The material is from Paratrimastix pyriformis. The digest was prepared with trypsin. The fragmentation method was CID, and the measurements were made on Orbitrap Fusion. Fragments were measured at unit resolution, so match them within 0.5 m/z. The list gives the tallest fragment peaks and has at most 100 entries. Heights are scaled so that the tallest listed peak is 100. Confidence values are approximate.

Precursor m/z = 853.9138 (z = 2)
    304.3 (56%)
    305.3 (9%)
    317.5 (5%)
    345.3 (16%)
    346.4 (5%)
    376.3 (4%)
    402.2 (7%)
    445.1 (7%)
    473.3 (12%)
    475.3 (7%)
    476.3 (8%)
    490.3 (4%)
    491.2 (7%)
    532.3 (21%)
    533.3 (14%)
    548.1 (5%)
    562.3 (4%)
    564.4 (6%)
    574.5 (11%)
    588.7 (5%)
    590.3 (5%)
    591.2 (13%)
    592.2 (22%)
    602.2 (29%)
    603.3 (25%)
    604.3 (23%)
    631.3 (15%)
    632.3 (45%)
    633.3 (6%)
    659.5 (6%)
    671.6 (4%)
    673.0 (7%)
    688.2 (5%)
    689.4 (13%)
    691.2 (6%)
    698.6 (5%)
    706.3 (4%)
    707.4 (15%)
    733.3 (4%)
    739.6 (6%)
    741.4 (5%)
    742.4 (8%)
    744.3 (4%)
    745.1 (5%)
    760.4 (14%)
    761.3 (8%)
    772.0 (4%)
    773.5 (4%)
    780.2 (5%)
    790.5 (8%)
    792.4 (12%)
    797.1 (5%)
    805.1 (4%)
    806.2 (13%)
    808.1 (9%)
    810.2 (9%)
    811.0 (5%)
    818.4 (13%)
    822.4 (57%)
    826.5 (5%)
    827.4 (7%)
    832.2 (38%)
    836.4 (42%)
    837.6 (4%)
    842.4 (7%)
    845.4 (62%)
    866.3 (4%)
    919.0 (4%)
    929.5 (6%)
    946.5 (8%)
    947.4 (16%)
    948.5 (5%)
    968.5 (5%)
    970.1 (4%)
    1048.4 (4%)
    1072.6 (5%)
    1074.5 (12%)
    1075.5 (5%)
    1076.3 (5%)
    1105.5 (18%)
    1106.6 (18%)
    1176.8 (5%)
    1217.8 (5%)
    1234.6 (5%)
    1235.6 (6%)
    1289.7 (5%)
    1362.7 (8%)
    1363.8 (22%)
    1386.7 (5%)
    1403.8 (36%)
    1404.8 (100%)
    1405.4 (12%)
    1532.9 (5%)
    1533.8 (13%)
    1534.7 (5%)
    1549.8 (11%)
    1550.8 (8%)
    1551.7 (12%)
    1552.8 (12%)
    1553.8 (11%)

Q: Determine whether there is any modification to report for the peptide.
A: The answer is yes: a TMT 6/10/11-plex tag on the N-terminus.

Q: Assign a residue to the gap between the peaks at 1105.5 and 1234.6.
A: That is a gap of 129.1, so it matches glutamate (E) (residue mass 129.0).

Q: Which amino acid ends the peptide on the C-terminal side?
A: Arginine, i.e. R.

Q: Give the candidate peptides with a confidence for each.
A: (+229.16)-DGAEGTWQTLDER, very high, 99%

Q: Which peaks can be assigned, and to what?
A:
ion	m/z
y2	304.3
b1	345.3
b3	473.3
y4	532.3
a4	574.5
b4	602.2
a5	631.3
b5	659.5
b6-H2O	742.4
b6	760.4
b7	946.5
y7	947.4
y7 M+1	948.5
y8	1048.4
b8	1074.5
b8 M+1	1075.5
y9	1105.5
y10	1234.6
y12	1362.7
b11-NH3	1386.7
b11	1403.8
b12	1532.9

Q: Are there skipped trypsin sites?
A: None.